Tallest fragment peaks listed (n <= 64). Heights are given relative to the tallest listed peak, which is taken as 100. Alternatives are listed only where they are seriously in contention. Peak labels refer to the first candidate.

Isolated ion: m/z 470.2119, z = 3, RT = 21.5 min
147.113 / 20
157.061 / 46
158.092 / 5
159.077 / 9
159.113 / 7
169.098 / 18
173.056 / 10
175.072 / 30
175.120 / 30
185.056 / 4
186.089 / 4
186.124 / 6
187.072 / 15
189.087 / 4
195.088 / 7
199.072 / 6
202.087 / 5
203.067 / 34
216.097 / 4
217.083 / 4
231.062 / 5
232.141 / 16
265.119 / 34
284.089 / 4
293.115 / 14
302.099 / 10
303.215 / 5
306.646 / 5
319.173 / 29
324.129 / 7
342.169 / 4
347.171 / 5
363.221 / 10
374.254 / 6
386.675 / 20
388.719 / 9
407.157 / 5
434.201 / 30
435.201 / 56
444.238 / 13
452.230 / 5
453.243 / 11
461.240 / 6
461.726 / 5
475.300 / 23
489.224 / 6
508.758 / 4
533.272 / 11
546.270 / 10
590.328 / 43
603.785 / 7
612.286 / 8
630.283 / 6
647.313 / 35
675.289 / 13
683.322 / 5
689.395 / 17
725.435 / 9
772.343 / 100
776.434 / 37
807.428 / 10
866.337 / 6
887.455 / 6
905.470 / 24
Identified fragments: 175.120 [y1 +R] | 303.215 [y2 +K] | 374.254 [y3 +A] | 475.300 [y4 +T] | 590.328 [y5 +D] | 689.395 [y6 +V] | 776.434 [y7 +S] | 388.719 [y7++] | 905.470 [y8 +E] | 453.243 [y8++] | 546.270 [y10++ +GE] | 603.785 [y11++ +D] | 203.067 [b2 +SD] | 158.092 [y1-NH3] | 887.455 [y8-H2O] | 444.238 [y8-H2O++] | 508.758 [y9-H2O++] | 185.056 [b2-H2O] | 175.072 [a2] | 284.089 [int. DGE-H2O] | 302.099 [int. DGE]
Potential peptides:
1. SDDGEESVDTAKR - almost certain
Chemical formula: C54H89N17O27
Mass error: +1.8 ppm
Bonds covered: 10 of 12
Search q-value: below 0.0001
Order not shown by the fragments: S1-D2, G4-E5

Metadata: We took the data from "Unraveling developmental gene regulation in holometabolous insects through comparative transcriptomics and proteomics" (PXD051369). The sample was sourced from Bombyx mori. Recorded for this sample: material: whole animal; time: pupa, day 3 post-pupation; stage: pupa. Enzyme used for proteolysis: trypsin. Which instrument and fragmentation? Orbitrap Exploris 480 and HCD.